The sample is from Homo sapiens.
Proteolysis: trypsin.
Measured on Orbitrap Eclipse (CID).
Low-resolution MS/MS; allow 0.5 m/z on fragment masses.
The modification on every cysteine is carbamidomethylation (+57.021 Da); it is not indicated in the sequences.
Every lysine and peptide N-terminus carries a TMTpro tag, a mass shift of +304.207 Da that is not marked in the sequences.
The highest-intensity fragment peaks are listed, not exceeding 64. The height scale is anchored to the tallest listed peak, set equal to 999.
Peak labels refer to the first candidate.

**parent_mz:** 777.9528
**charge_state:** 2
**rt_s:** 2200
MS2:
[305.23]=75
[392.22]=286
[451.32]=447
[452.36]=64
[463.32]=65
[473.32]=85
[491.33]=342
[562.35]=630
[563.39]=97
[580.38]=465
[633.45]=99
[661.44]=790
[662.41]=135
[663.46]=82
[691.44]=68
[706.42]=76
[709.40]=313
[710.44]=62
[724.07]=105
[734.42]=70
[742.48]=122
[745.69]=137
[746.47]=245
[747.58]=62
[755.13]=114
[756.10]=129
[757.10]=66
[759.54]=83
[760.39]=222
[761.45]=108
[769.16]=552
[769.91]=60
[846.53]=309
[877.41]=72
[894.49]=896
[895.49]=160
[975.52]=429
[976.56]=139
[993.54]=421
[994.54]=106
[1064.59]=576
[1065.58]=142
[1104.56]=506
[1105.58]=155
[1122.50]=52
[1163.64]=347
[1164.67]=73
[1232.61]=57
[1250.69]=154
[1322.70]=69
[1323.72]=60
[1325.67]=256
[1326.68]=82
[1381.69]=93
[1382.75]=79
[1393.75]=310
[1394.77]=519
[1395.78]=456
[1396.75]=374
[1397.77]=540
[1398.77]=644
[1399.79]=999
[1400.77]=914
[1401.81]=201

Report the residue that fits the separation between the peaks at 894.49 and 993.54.
The residue matching the gap of 99.05 is valine (V), residue mass 99.07.

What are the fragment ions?
ion	m/z
b1	392.22
y1	451.32
y1+i	452.36
a2	463.32
b2-H2O	473.32
b2	491.33
b3	562.35
b3+i	563.39
y2	580.38
a4	633.45
b4	661.44
b4+i	662.41
y3-H2O	691.44
y3	709.40
y3+i	710.44
parent-H2O^2	769.16
b6	846.53
y5-NH3	877.41
y5	894.49
y5+i	895.49
b7	975.52
y6	993.54
y6+i	994.54
y7	1064.59
y7+i	1065.58
b8	1104.56
b8+i	1105.58
y8	1163.64
y8+i	1164.67

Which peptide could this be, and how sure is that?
{"SVAVNAEEK": 0.99}

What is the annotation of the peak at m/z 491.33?
You are looking at b2 at m/z 491.33, which corresponds to the first 2 residues (SV), charge 1+.

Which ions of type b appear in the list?
b1, b2, b3, b4, b6, b7 and b8.

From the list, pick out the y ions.
y1, y2, y3, y5, y6, y7 and y8.

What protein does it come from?
SH3-containing GRB2-like protein 3-interacting protein 1 (SGIP1, Q9BQI5), residues 303 to 311.